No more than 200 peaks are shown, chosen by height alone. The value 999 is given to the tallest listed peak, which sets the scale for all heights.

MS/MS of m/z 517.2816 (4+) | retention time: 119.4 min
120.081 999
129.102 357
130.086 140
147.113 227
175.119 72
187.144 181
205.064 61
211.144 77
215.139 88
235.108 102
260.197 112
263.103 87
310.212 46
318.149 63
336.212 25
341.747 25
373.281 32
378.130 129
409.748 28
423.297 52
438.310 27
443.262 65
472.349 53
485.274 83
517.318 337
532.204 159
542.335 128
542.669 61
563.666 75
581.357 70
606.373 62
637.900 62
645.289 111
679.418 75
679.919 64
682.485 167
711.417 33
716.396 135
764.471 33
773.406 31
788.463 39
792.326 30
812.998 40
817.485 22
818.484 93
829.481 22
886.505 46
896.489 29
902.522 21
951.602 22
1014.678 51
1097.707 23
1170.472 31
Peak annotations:
* 120.08 = imm F
* 129.10 = y1-H2O
* 147.11 = y1
* 187.14 = y3++
* 682.49 = y6
* 532.20 = b5
* 130.09 = y1-NH3
* 378.13 = b3
* 260.20 = y2
* 645.29 = b6
* 235.11 = a2
* 263.10 = b2
* 211.14 = internal PL
* 679.42 = y12-CH4SO++
* 563.67 = y15+++
* 581.36 = y10++
* 679.92 = y12-CH4SO++ isotope
* 318.15 = internal GLM(ox)
* 637.90 = y11++
* 205.06 = internal M(ox)G
* 472.35 = y4
* 423.30 = internal PLVL
* 1014.68 = y9
* 310.21 = internal PLV
* 711.42 = y12++
* 373.28 = y3
* 792.33 = b7
* 438.31 = internal KPLV
* 341.75 = y6++
* 1097.71 = y10-CH4SO
Call: FDDPGLM(ox)LM(ox)GFKPLVLLK
Confidence: almost certain
Modifications: oxidation on M7 and oxidation on M9; Molecular formula: C97H156N20O25S2; Monoisotopic mass: 2065.0992 Da; Mass error: -0.9 ppm; Cleavages seen: 12 of 17; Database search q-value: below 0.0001; From protein: X-ray repair cross-complementing protein 6 (XRCC6, P12956); Observed mass: 2065.097 Da; Stretches of unproven order: F1-D2, P4-G5, G10-K12, P13-L14

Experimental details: In terms of species, the sample is from Homo sapiens. Conditions of this sample: strain: MDA-MB-231; material: cell lysate; extract: RNA pull-down with biotinylated antisense probe, on-bead tryptic digest. The protease used was trypsin. Setup: Orbitrap Exploris 480, HCD.